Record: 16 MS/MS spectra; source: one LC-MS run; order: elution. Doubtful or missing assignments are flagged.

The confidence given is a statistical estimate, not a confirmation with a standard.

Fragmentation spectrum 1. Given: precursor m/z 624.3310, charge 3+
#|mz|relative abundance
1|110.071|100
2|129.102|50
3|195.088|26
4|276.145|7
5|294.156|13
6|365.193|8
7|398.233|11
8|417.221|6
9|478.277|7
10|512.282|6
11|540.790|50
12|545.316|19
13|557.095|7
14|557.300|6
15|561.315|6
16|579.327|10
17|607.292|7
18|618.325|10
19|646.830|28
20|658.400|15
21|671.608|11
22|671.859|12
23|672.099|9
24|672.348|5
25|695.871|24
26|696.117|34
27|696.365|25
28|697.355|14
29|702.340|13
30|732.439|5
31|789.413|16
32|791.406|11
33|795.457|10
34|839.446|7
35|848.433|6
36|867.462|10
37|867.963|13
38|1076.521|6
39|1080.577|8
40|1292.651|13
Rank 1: HGVALTPDGPMHIKNQR (confident, 99%)
Modifications: none | Share of listed intensity explained: 68% | Bonds covered: 12 of 16 | Species: Akkermansia muciniphila | Observed mass: 1869.971 Da
Interpreted peaks: 110.071: imm(H), 195.088: b2, 276.145: b3-H2O, 294.156: b3, 365.193: b4, 398.233: y6^2+, 417.221: y3, 478.277: b5, 512.282: y8^2+, 540.790: y9^2+, 545.316: y4, 561.315: b6-H2O, 579.327: b6, 607.292: b12^2+, 618.325: precursor-H2O^3+, 646.830: y11^2+, 658.400: y5, 697.355: y12^2+, 789.413: y14^2+, 791.406: b8, 795.457: y6, 848.433: b9, 867.462: y16^2+, 867.963: y16^2+ M+1, 1076.521: b11, 1080.577: y9, 1292.651: y11

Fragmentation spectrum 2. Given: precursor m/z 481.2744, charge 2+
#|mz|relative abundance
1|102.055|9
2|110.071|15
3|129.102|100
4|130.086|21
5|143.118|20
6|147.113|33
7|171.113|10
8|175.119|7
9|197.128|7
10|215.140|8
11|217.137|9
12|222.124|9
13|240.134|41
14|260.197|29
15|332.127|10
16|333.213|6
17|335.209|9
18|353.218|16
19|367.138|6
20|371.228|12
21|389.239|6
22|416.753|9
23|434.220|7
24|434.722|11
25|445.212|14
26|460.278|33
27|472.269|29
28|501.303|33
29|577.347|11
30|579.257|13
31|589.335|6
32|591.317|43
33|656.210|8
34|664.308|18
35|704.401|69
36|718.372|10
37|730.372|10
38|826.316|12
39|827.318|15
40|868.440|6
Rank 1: EKLMAELK (confident, 99%)
Modifications: none | Share of listed intensity explained: 64% | Bonds covered: 7 of 7 | Species: Akkermansia muciniphila | Observed mass: 960.534 Da
Interpreted peaks: 102.055: a1, 129.102: y1-H2O, 130.086: y1-NH3, 147.113: y1, 240.134: b2-H2O, 260.197: y2, 332.127: MAE internal, 353.218: b3-H2O, 371.228: b3, 389.239: y3, 416.753: y7^2+, 445.212: LMAE internal, 460.278: y4, 472.269: precursor-H2O^2+, 591.317: y5, 704.401: y6

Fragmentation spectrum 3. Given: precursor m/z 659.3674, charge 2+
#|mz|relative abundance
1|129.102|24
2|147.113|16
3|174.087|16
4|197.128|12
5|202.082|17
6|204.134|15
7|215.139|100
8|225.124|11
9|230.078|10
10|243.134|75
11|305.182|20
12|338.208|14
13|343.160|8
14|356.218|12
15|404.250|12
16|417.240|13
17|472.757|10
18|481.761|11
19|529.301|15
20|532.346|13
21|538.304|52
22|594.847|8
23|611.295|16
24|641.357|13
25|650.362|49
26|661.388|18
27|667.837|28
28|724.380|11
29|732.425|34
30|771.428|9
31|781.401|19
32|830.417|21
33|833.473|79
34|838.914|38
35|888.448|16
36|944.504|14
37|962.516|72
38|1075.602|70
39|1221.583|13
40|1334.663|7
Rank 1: EILETAEKVTGK (confident, 99%)
Modifications: none | Share of listed intensity explained: 75% | Bonds covered: 11 of 11 | Species: Akkermansia muciniphila | Observed mass: 1316.720 Da
Interpreted peaks: 129.102: y1-H2O, 147.113: y1, 204.134: y2, 215.139: a2, 225.124: b2-H2O, 243.134: b2, 305.182: y3, 338.208: b3-H2O, 356.218: b3, 404.250: y4, 417.240: y8^2+, 472.757: y9-H2O^2+, 481.761: y9^2+, 529.301: y10-H2O^2+, 532.346: y5, 538.304: y10^2+, 594.847: y11^2+, 650.362: precursor-H2O^2+, 661.388: y6, 732.425: y7, 833.473: y8, 944.504: y9-H2O, 962.516: y9, 1075.602: y10

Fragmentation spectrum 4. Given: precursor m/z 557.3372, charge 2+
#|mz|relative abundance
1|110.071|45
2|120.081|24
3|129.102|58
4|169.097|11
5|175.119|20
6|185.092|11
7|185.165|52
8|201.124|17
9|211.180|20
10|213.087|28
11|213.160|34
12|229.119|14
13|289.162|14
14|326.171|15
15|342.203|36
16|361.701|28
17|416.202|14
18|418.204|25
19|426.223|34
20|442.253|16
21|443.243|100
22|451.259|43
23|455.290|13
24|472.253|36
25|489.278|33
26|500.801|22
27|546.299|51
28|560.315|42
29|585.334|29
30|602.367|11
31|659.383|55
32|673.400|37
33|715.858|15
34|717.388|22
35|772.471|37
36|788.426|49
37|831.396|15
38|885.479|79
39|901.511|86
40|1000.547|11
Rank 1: LVELLKEGGR (confident, 99%)
Modifications: none | Share of listed intensity explained: 37% | Bonds covered: 7 of 9 | Species: Akkermansia muciniphila | Observed mass: 1112.660 Da
Interpreted peaks: 175.119: y1, 185.165: a2, 213.160: b2, 289.162: y3, 342.203: b3, 418.204: y4, 442.253: y8-H2O^2+, 451.259: y8^2+, 455.290: b4, 546.299: y5, 659.383: y6, 772.471: y7, 901.511: y8

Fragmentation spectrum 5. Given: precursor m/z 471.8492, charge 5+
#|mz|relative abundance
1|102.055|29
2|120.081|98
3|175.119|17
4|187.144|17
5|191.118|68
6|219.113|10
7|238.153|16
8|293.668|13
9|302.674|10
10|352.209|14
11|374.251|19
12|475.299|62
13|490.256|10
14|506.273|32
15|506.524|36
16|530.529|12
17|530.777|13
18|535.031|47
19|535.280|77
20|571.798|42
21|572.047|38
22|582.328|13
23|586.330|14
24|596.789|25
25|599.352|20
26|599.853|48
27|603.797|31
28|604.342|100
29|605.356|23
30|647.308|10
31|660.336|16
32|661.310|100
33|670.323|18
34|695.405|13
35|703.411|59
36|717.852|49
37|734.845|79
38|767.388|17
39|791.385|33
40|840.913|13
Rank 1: AFDYRAIDRSSQEIVETAKR (probable, 90%)
Modifications: none | Share of listed intensity explained: 39% | Bonds covered: 6 of 19 | Species: Akkermansia muciniphila | Observed mass: 2354.210 Da
Interpreted peaks: 102.055: imm(E), 120.081: imm(F), 175.119: y1, 191.118: a2, 219.113: b2, 238.153: y4^2+, 293.668: y5-H2O^2+, 302.674: y5^2+, 352.209: y6^2+, 374.251: y3, 475.299: y4, 586.330: y5-H2O, 604.342: y5, 703.411: y6

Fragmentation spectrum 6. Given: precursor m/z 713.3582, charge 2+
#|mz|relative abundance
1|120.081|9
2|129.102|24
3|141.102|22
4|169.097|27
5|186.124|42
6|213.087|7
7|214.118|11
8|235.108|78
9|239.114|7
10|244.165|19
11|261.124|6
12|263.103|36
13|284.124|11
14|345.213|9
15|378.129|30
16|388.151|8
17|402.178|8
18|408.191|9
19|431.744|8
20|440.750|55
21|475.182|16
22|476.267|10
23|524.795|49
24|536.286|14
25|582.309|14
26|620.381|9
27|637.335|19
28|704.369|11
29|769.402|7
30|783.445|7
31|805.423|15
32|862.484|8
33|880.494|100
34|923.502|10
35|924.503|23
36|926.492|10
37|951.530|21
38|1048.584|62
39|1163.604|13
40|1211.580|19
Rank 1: DFDPAPYFKTPK (confident, 99%)
Modifications: none | Share of listed intensity explained: 80% | Bonds covered: 8 of 11 | Species: Akkermansia muciniphila | Observed mass: 1424.702 Da
Interpreted peaks: 120.081: imm(F), 129.102: y1-H2O, 141.102: PA-CO internal, 169.097: PA internal, 213.087: DP internal, 235.108: a2, 244.165: y2, 261.124: PY internal, 263.103: b2, 284.124: DPA internal, 345.213: y3, 378.129: b3, 408.191: PYF internal, 431.744: y7-H2O^2+, 440.750: y7^2+, 475.182: b4, 476.267: y8^2+, 524.795: y9^2+, 536.286: PYFK internal, 582.309: y10^2+, 620.381: y5, 637.335: PYFKT internal, 783.445: y6, 862.484: y7-H2O, 880.494: y7, 951.530: y8, 1048.584: y9, 1163.604: y10

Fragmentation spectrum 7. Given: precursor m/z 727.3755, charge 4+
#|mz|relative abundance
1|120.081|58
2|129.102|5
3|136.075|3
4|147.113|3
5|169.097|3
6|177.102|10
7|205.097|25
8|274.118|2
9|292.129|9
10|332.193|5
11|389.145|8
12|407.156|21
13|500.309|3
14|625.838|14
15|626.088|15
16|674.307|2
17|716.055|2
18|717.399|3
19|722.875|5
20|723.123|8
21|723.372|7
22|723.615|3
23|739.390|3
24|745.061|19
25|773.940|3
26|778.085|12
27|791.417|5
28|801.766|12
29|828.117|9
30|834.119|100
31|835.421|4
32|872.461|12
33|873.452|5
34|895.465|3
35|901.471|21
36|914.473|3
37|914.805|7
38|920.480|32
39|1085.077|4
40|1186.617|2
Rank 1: FGSDPAVSQERADIAAYEAAVRAAKGQK (probable, 90%)
Modifications: none | Share of listed intensity explained: 84% | Bonds covered: 13 of 27 | Species: Akkermansia muciniphila | Observed mass: 2905.473 Da
Interpreted peaks: 120.081: imm(F), 129.102: y1-H2O, 136.075: imm(Y), 147.113: y1, 169.097: PA internal, 177.102: a2, 205.097: b2, 274.118: b3-H2O, 292.129: b3, 332.193: y3, 389.145: b4-H2O, 407.156: b4, 500.309: y10^2+, 674.307: b7, 716.055: y20^3+, 717.399: y14^2+, 722.875: precursor-H2O^4+, 723.123: precursor-NH3^4+, 723.372: precursor-NH3^4+ M+1, 745.061: y21^3+, 773.940: y15^2+, 778.085: y22^3+, 801.766: y23^3+, 834.119: y24^3+, 872.461: y25^3+, 901.471: y26^3+, 920.480: y27^3+

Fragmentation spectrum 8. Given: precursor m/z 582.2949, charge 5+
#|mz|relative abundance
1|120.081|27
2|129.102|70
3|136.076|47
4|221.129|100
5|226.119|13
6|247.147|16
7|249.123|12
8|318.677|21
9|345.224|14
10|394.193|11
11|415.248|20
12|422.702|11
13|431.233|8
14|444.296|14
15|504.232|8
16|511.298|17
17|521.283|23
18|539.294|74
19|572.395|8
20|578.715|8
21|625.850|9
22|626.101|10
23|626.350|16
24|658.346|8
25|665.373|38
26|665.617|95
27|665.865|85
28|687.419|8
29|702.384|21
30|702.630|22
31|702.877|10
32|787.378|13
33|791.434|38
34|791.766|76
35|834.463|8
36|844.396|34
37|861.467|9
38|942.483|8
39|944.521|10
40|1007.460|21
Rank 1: EGRPVPPQYAGLKFFNVYGPNEYHK (probable, 90%)
Modifications: none | Share of listed intensity explained: 38% | Bonds covered: 7 of 24 | Species: Akkermansia muciniphila | Observed mass: 2906.438 Da
Interpreted peaks: 120.081: imm(F), 129.102: y1-H2O, 136.076: imm(Y), 318.677: b6^2+, 394.193: y6^2+, 422.702: y7^2+, 431.233: b8^2+, 504.232: y8^2+, 511.298: a5, 521.283: b5-H2O, 539.294: b5, 787.378: y6, 844.396: y7, 861.467: b8, 942.483: y16^2+, 1007.460: y8
Probably mixed in: TFSAKPQEVERKWYVIDAADKVLGR, charge 5, m/z 582.12; its peaks: 249.123: b2, 345.224: y3, 444.296: y4, 687.419: y6, 944.521: y9

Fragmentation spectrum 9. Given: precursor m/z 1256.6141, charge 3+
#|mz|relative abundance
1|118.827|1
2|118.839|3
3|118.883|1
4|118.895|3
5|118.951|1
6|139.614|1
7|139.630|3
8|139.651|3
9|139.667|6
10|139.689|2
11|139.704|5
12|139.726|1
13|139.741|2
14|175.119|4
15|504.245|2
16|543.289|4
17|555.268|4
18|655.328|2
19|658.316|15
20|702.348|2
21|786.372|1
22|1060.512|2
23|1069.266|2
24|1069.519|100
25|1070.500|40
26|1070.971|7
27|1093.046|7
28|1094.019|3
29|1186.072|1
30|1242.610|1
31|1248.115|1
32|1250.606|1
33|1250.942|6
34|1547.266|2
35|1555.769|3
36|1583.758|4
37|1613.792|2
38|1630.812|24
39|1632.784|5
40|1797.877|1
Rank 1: SLRADDQPYLGIVSDPRWDGEGVMIGGVEAGSGAHR (possible, 60%)
Observed mass: 3766.820 Da
Interpreted peaks: 175.119: y1, 543.289: b5, 555.268: DPRW internal, 655.328: y7, 658.316: b6, 786.372: b7, 1060.512: y21-H2O^2+, 1069.519: y21^2+, 1093.046: b19^2+, 1186.072: b21^2+, 1250.606: precursor-H2O^3+, 1250.942: precursor-NH3^3+, 1555.769: y30^2+, 1583.758: y17, 1613.792: b15-NH3, 1630.812: b15

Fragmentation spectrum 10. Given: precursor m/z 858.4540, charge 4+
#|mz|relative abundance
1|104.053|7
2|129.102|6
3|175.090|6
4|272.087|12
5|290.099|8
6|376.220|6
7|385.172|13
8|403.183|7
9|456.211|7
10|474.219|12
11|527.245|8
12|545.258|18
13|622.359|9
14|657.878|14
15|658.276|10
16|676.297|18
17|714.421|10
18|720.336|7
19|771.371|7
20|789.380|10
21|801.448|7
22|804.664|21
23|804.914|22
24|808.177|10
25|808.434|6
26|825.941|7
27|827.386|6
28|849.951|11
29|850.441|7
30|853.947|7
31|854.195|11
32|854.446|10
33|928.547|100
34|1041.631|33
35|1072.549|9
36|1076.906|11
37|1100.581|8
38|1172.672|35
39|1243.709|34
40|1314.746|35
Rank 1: MAGSGANALKFINDLHDRVKPSFLKDMEAVR (possible, 60%)
Observed mass: 3429.787 Da
Interpreted peaks: 104.053: imm(M), 175.090: a2, 720.336: y6, 853.947: precursor-H2O^4+, 854.195: precursor-NH3^4+, 854.446: precursor-NH3^4+ M+1, 1076.906: y29^3+, 1100.581: y30^3+
Probably mixed in: DSSIAAMLPVLKDASAK, charge 2, m/z 858.97; its peaks: 290.099: b3, 376.220: y4, 403.183: b4, 474.219: b5, 545.258: b6, 676.297: b7, 789.380: b8, 928.547: y9, 1041.631: y10, 1172.672: y11, 1243.709: y12, 1314.746: y13

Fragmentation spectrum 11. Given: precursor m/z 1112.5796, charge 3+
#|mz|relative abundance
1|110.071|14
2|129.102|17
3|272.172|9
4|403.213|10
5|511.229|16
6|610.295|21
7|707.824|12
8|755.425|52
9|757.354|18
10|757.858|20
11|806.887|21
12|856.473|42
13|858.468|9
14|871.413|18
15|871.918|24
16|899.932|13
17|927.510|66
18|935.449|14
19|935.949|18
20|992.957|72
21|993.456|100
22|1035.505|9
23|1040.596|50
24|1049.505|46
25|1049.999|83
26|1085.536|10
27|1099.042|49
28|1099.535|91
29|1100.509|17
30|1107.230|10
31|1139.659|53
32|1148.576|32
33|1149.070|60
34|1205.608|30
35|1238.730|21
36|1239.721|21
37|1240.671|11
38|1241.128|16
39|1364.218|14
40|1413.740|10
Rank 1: SSGAAHVASTRMEEVVEGADLVVLATPVGVMPR (confident, 99%)
Modifications: none | Share of listed intensity explained: 86% | Bonds covered: 17 of 32 | Species: Akkermansia muciniphila | Observed mass: 3334.717 Da
Interpreted peaks: 110.071: imm(H), 272.172: y2, 403.213: y3, 511.229: b6, 610.295: b7, 707.824: b14^2+, 755.425: y7, 757.354: b15^2+, 757.858: b15^2+ M+1, 806.887: b16^2+, 856.473: y8, 871.413: b17^2+, 871.918: b17^2+ M+1, 899.932: b18^2+, 927.510: y9, 935.449: b19^2+, 935.949: b19^2+ M+1, 992.957: b20^2+, 993.456: b20^2+ M+1, 1040.596: y10, 1049.505: b21^2+, 1049.999: b21^2+ M+1, 1099.042: b22^2+, 1099.535: b22^2+ M+1, 1139.659: y11, 1148.576: b23^2+, 1149.070: b23^2+ M+1, 1238.730: y12

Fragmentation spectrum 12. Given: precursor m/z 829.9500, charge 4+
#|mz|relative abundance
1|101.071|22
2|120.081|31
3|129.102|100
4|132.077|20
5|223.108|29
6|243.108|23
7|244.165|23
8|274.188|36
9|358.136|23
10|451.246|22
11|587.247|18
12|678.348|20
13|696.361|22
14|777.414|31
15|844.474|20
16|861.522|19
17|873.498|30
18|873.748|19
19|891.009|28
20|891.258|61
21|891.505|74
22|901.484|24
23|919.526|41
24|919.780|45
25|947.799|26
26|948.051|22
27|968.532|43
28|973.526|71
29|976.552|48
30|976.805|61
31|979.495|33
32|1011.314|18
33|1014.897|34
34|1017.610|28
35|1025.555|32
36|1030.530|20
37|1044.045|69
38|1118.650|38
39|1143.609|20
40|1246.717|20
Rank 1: SYKADIVKFAFTPCLASDIQTGVQLFTKPK (probable, 90%)
Modifications: none | Share of listed intensity explained: 38% | Bonds covered: 10 of 29 | Species: Akkermansia muciniphila | Observed mass: 3315.771 Da
Interpreted peaks: 101.071: imm(Q), 120.081: imm(F), 129.102: y1-H2O, 223.108: a2, 244.165: y2, 587.247: PCLASD internal, 678.348: b6, 777.414: b7, 861.522: y7, 873.498: y16^2+, 973.526: y18^2+, 979.495: b18^2+, 1017.610: y9, 1118.650: y10, 1246.717: y11

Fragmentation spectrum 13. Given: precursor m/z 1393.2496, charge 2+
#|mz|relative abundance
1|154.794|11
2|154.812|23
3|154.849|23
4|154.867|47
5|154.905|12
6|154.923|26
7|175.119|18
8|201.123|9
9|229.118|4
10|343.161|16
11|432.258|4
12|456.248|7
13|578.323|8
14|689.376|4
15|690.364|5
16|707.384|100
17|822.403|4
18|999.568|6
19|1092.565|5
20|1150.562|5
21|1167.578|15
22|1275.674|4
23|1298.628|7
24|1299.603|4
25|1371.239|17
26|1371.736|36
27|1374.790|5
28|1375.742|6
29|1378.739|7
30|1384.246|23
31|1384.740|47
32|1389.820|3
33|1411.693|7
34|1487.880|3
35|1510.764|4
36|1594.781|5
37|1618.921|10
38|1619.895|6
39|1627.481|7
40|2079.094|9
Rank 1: VTTNVSLAGRYLVLMPFTDQFGISR (probable, 90%)
Modifications: none | Share of listed intensity explained: 51% | Bonds covered: 11 of 24 | Species: Akkermansia muciniphila | Observed mass: 2784.485 Da
Interpreted peaks: 175.119: y1, 201.123: b2, 432.258: y4, 689.376: y6-H2O, 690.364: y6-NH3, 707.384: y6, 822.403: y7, 999.568: b10, 1092.565: y19^2+, 1150.562: y10-NH3, 1167.578: y10, 1298.628: y11, 1374.790: b13, 1384.246: precursor-H2O^2+, 1384.740: precursor-NH3^2+, 1411.693: y12, 1487.880: b14, 1510.764: y13, 1618.921: b15, 2079.094: b19

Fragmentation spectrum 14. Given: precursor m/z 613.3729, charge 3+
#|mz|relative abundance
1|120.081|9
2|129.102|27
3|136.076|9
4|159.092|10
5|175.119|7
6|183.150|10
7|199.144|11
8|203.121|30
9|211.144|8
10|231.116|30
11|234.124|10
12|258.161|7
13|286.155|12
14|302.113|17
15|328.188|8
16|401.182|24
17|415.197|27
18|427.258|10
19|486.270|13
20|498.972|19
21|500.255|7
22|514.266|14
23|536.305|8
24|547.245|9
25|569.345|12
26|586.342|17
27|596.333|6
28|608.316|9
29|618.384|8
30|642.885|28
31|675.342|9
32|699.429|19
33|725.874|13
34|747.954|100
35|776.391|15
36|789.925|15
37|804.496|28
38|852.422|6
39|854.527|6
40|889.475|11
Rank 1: MVLPLLTSLEVRLTPR (probable, 90%)
Modifications: none | Share of listed intensity explained: 46% | Bonds covered: 6 of 15 | Species: Akkermansia muciniphila | Observed mass: 1837.097 Da
Interpreted peaks: 175.119: y1, 183.150: LP-CO internal, 203.121: a2, 211.144: LP internal, 231.116: b2, 498.972: y13^3+, 586.342: y10^2+, 642.885: y11^2+, 699.429: y12^2+, 747.954: y13^2+, 804.496: y14^2+
Probably mixed in: NFKAEVYVLTKEEGGR, charge 3, m/z 613.99; its peaks: 547.245: y5, 675.342: y6, 776.391: y7, 852.422: b7, 889.475: y8

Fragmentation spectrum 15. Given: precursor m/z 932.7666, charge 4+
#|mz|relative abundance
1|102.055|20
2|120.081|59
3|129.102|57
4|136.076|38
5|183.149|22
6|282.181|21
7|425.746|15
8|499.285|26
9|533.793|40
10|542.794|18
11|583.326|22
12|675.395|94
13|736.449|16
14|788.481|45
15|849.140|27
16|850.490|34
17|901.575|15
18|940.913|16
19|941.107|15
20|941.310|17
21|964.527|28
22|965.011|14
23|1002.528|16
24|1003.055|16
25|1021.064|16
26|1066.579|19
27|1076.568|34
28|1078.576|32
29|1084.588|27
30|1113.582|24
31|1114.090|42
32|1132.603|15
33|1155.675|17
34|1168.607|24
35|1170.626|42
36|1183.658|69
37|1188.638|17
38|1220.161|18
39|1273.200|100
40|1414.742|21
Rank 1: VRQPLAANFSVPIALFWKLSDADGTELLGAFRPK (probable, 90%)
Modifications: none | Share of listed intensity explained: 62% | Bonds covered: 10 of 33 | Species: Akkermansia muciniphila | Observed mass: 3727.037 Da
Interpreted peaks: 102.055: imm(E), 120.081: b2-NH3^2+, 129.102: y1-H2O, 282.181: PLA internal, 425.746: b8^2+, 499.285: b9^2+, 533.793: b10-H2O^2+, 542.794: b10^2+, 583.326: b11-H2O^2+, 675.395: y6, 736.449: b7, 788.481: y7, 849.140: y23^3+, 850.490: b8, 901.575: y8, 1002.528: y18^2+, 1066.579: b10-H2O, 1084.588: b10, 1132.603: y20^2+, 1183.658: b11, 1273.200: y23^2+

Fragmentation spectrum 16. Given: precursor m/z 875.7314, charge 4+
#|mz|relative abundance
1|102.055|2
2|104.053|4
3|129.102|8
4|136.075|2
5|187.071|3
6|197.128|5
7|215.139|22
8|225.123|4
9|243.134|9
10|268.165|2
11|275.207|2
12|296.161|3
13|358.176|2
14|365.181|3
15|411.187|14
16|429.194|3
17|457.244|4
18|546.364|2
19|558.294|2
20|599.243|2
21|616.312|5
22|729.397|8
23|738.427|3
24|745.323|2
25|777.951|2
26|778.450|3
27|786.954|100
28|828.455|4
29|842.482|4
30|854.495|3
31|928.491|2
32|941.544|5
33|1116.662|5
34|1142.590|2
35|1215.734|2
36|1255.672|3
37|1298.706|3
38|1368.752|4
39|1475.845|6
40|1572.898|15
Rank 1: ELADMGADAIVIKDMAGLIPPYVTQELVSALKK (likely, 80%) / ELADMGADAIVIKDMAGLIPPYVTNELVTALKK (unlikely, 5%)
Observed mass: 3498.896 Da
Interpreted peaks (top candidate): 102.055: a1, 104.053: imm(M), 129.102: y1-H2O, 136.075: imm(Y), 187.071: AD internal, 215.139: a2, 225.123: b2-H2O, 243.134: b2, 275.207: y2, 296.161: b3-H2O, 358.176: PPY internal, 411.187: b4-H2O, 429.194: b4, 457.244: PPYV internal, 546.364: y5, 558.294: PPYVT internal, 599.243: b6-H2O, 738.427: y13^2+, 777.951: y14-H2O^2+, 778.450: y14-H2O^2+ M+1, 786.954: y14^2+, 1116.662: y10, 1215.734: y11, 1475.845: y13, 1572.898: y14

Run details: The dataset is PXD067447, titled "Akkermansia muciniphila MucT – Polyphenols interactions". Species: Akkermansia muciniphila ATCC BAA-835. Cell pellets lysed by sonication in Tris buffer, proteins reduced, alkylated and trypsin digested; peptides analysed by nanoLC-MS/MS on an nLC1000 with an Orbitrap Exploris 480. Sample details: strain: MucT (ATCC BAA-835); material: cells; medium: basal medium; treatment: vehicle control; time: 12 h. The protein sample was treated with trypsin for digestion. Fragment spectra were generated by HCD and measured on Orbitrap Exploris 480.